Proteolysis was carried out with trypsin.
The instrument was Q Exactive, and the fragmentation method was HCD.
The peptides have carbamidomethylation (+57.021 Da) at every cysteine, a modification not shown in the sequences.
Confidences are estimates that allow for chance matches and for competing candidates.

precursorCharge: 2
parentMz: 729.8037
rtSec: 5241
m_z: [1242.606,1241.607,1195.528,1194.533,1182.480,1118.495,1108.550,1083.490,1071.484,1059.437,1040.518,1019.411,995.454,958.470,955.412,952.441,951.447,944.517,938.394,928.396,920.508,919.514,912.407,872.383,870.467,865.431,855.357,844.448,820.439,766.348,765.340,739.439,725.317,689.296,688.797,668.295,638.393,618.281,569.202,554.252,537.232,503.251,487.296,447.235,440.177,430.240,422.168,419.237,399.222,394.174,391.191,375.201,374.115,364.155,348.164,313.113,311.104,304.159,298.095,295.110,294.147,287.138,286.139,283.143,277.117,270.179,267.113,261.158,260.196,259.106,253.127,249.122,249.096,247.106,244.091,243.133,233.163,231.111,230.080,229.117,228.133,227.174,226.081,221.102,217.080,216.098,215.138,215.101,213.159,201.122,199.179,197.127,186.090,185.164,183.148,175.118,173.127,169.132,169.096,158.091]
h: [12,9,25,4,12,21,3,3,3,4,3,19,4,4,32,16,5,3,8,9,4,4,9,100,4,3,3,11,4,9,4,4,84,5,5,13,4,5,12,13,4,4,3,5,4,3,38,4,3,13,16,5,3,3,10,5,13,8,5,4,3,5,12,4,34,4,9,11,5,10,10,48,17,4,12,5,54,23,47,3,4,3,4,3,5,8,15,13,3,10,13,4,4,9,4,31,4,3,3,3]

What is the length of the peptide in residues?
11 amino acid residues.

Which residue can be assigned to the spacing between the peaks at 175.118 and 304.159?
They sit 129.041 apart, and that matches glutamate (E) (residue mass 129.043).

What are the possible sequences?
{"EFYM[Oxidation]FGNYSER": "99%"}

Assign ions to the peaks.
y1-NH3 158.09; y1 175.12; int(SE) 217.08; a2 249.12; b2-H2O 259.11; int(M[Oxidation]F-CO) 267.11; b2 277.12; int(M[Oxidation]F) 295.11; y2 304.16; int(YM[Oxidation]) 311.10; y3 391.19; b3-H2O 422.17; b3 440.18; y4-NH3 537.23; y4 554.25; b4-H2O 569.20; y5 668.30; y6 725.32; y7-NH3 855.36; y7 872.38; y8 1019.41; y9 1182.48